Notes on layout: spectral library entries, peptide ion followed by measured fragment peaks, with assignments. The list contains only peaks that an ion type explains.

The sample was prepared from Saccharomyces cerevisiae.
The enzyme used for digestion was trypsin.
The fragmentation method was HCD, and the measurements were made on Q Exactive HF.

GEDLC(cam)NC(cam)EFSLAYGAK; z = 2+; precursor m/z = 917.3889
120.0810 53 Imm-F
129.1025 57 y1-H2O
130.0866 35 y1-NH3
133.0432 62 Imm-C(cam)
136.0757 40 Imm-Y
147.1129 74 y1
159.0768 29 a2
187.0715 62 b2
201.1236 45 y2-NH3
275.1714 100 y3
438.2352 93 y4
509.2728 69 y5
709.3898 59 y7
856.4573 48 y8
985.5001 35 y9
1145.5320 43 y10
1259.5703 52 y11
1419.6097 32 y12
Confidence: 99%

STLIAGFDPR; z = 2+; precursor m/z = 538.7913
120.0811 18 Imm-F
171.0767 8 b2-H2O
175.1190 13 y1
189.0872 8 b2
242.1494 12 internal IAG
255.1461 6 y2-NH3
272.1718 100 y2
284.1605 28 b3-H2O
591.2909 7 y5
662.3272 19 y6
775.4097 8 y7
Confidence: 99%

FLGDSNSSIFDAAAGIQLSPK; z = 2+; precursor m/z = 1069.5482
120.0811 93 Imm-F
129.1024 25 y1-H2O
147.1129 30 y1
201.1237 20 internal SI
202.0826 26 internal SN
226.1552 16 y2-H2O
233.1651 100 a2
242.1500 21 internal IQ
244.1657 96 y2
260.0862 15 internal GDS
261.1600 52 b2
286.1408 17 internal LGD
299.1721 17 internal GIQ
331.1980 81 y3
433.2090 27 b4
444.2832 24 y4
555.3197 20 y5-NH3
572.3428 50 y5
742.4497 44 y7
813.4858 46 y8
884.5208 39 y9
955.5604 45 y10
1217.6543 87 y12
1330.7433 23 y13
1417.7761 20 y14
Confidence: 90%

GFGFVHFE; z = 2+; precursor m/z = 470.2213
110.0717 33 Imm-H
120.0810 93 Imm-F
177.1024 100 a2
205.0974 16 b2
209.1404 3 internal VH-CO
237.1348 11 internal VH
257.1404 5 internal HF-CO
262.1182 4 b3
285.1347 12 internal HF
295.1286 6 y2
384.2026 7 internal FVH
432.1879 26 y3
441.2243 16 internal GFVH
531.2571 6 y4
735.3465 15 y6
Confidence: 98%